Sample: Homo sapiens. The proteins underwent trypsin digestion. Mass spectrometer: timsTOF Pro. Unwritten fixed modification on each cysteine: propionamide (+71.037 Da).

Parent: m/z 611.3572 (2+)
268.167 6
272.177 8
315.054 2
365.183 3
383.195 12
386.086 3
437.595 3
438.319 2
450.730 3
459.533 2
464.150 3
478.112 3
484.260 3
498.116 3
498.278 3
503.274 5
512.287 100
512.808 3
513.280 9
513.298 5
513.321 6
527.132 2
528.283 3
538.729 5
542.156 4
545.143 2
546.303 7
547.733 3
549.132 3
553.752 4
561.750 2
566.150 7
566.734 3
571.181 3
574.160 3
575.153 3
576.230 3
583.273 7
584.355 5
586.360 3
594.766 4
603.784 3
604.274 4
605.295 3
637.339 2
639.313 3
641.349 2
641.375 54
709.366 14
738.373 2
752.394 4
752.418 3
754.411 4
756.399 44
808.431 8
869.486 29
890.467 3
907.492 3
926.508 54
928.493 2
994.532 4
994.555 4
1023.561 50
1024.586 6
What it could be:
- VVPGLDGAQIPR [99%]
Elemental formula: C54H92N16O16; Monoisotopic mass: 1220.6877 Da; Precursor error: +9.9 ppm; Bond coverage: 8 of 11; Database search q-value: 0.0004; Source protein: Fatty acid synthase (FASN, P49327); Protein positions: 1160-1171; Neutral mass: 1220.700 Da; Cleavage: one end was not made by the enzyme; Stretches of unproven order: Q9-I10, P11-R12
Marked peaks: 268.167 (internal PGL); 272.177 (y_2); 383.195 (internal PGLD); 503.274 (y_10-H2O++); 512.287 (y_10++); 513.321 (y_4); 584.355 (y_5); 641.375 (y_6); 756.399 (y_7); 869.486 (y_8); 926.508 (y_9); 1023.561 (y_10)